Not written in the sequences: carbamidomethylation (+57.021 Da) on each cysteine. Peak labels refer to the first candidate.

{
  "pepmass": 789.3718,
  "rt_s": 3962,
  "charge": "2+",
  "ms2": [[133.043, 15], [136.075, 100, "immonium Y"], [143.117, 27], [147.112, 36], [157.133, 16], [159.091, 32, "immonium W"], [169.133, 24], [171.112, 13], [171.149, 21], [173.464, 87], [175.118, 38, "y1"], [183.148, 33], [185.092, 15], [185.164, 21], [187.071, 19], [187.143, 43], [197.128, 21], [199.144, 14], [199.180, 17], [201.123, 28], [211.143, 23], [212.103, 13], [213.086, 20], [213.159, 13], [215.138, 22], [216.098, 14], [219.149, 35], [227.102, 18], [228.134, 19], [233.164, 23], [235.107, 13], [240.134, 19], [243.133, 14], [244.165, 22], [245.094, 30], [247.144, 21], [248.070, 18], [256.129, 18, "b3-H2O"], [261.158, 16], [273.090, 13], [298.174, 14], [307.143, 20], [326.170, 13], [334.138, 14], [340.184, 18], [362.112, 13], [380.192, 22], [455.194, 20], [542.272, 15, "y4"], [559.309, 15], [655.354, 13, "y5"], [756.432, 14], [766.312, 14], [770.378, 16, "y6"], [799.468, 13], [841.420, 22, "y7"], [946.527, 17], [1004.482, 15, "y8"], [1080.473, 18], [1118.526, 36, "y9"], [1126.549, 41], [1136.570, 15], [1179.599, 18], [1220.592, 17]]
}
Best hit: ATTWNYADIGYFR - very strong, 99%
Formula: C74H100N18O21; Calculated mass: 1576.7310 Da; Explained intensity: 21%; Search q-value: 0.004; Neutral mass: 1576.729 Da

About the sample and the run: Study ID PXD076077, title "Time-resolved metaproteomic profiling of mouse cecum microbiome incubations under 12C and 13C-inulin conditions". The peptides come from proteins digested with trypsin. Acquired on Orbitrap Fusion with HCD.